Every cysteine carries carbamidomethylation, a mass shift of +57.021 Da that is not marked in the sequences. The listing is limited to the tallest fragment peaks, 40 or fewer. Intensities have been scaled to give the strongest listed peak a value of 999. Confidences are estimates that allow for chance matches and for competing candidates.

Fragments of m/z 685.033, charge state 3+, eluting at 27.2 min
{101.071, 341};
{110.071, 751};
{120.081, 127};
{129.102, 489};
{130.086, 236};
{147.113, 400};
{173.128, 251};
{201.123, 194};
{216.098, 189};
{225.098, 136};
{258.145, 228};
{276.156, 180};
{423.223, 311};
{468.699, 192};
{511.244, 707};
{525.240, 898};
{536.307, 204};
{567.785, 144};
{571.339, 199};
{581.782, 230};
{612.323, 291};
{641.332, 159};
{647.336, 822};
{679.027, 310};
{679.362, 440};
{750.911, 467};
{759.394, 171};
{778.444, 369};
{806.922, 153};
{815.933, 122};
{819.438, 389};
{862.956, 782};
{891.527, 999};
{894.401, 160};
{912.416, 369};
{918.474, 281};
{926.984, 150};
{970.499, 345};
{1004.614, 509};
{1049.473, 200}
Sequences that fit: {"LSQSHSNTGHIINKLFEK": "secure"}
Mods: none | Chemical formula: C90H145N27O28 | Explained intensity: 89% | Bond coverage: 13 of 17 | Source protein: Caveolae-associated protein 4 (CAVIN4, Q5BKX8) | Taxon: Homo sapiens | Neutral mass: 2052.077 Da
Interpreted peaks:
101.07  Q immonium
110.07  H immonium
120.08  F immonium
129.10  y1-H2O
130.09  y1-NH3
147.11  y1
173.13  a2
201.12  b2
216.10  SQ internal
225.10  SH internal
258.15  y2-H2O
276.16  y2
423.22  y3
525.24  b10++
536.31  y4
571.34  y9++
581.78  b11++
647.34  y17+++
679.03  prec-H2O+++
679.36  prec-NH3+++
750.91  y13++
759.39  b14++
778.44  y6
806.92  b15-H2O++
815.93  b15++
819.44  y14++
862.96  y15++
891.53  y7
894.40  b9-H2O
912.42  b9
918.47  y16-NH3++
926.98  y16++
970.50  y17++
1004.61  y8
1049.47  b10

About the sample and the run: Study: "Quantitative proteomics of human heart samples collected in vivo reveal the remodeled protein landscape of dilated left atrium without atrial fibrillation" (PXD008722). Sample origin: Homo sapiens. The sample: material: right atrium biopsy; clinical group: mitral valve regurgitation; fraction: 5. Digestion enzyme: trypsin. Fragmentation was carried out by HCD, with Q Exactive as the instrument.